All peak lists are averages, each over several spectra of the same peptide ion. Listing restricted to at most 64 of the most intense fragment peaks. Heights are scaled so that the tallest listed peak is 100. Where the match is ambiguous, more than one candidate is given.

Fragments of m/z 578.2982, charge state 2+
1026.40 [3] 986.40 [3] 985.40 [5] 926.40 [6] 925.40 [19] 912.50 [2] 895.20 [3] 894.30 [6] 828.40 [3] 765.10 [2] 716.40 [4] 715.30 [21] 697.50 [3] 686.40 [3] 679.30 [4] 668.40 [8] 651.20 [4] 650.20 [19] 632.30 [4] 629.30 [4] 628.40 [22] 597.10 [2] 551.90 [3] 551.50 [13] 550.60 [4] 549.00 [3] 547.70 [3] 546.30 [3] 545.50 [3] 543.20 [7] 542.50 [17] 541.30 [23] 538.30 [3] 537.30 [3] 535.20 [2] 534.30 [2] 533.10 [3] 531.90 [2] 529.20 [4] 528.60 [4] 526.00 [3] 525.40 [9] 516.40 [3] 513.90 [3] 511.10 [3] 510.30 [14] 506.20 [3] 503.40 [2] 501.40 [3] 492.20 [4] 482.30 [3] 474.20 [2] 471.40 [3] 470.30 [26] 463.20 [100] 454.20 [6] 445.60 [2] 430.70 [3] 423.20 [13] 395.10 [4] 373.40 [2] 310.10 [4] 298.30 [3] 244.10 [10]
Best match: ETPLSSAPEPK
Confidence: secure, 99%
Monoisotopic mass: 1154.5819 Da
Protein: Ribosome biogenesis protein erb1 (erb1, O74399)
Residues: 212-222
Taxon: Schizosaccharomyces pombe
Order not fixed by the main ion series: E1-T2, P10-K11
Fragment ions: 244.10 [y(2)], 310.10 [b(3)-H2O], 373.40 [y(3)], 423.20 [b(4)-H2O], 463.20 [y(9)²⁺], 470.30 [y(4)], 471.40 [y(4) isotope], 510.30 [b(5)-H2O], 511.10 [b(5)-H2O isotope], 541.30 [y(5)], 628.40 [y(6)], 629.30 [y(6) isotope], 668.40 [b(7)-H2O], 686.40 [b(7)], 715.30 [y(7)], 716.40 [y(7) isotope], 828.40 [y(8)], 912.50 [b(9)], 925.40 [y(9)], 926.40 [y(9) isotope]

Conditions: The sample was taken from Schizosaccharomyces pombe. Fragmentation | CID. Expect fragment mass errors of up to 0.5 m/z.